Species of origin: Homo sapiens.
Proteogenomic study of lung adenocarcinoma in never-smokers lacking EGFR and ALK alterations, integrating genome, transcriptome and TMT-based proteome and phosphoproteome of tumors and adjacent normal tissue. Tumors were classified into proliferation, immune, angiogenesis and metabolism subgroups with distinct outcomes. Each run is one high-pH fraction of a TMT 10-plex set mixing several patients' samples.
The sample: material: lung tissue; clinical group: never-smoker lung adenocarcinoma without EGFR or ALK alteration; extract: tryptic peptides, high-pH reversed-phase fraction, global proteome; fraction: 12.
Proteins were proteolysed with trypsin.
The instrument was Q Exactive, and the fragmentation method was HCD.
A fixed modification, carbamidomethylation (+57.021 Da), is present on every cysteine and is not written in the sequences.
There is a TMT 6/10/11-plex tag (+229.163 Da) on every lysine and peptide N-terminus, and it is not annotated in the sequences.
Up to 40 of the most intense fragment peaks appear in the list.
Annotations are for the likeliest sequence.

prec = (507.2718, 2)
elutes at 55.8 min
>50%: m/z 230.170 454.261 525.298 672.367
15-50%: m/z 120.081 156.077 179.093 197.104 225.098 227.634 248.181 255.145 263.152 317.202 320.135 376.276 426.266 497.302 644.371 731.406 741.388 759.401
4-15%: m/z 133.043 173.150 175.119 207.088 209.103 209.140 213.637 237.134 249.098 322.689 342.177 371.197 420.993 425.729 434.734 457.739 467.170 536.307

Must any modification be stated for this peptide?
No, nothing to report.

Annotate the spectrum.
y2 +HV (255.145); y3 +S (342.177); b1 +S (317.202); b2 +H (454.261); b3 +A (525.298); b4 +F (672.367); b5 +S (759.401); y2-H2O (237.134); b5-H2O (741.388); b5-H2O++ (371.197); a2 (426.266); a3 (497.302); a4 (644.371); a5 (731.406); internal SH-CO (197.104); internal SH-H2O (207.088); internal HA (209.103); internal SH (225.098); immonium F (120.081); tag ion (230.170)

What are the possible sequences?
{"SHAFSHV": "very likely"}

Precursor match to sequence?
The theoretical m/z is 507.2719, which gives an error of -0.3 ppm.

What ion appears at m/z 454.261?
The ion at m/z 454.261 is b2, corresponding to the first 2 residues (SH), charge 1+.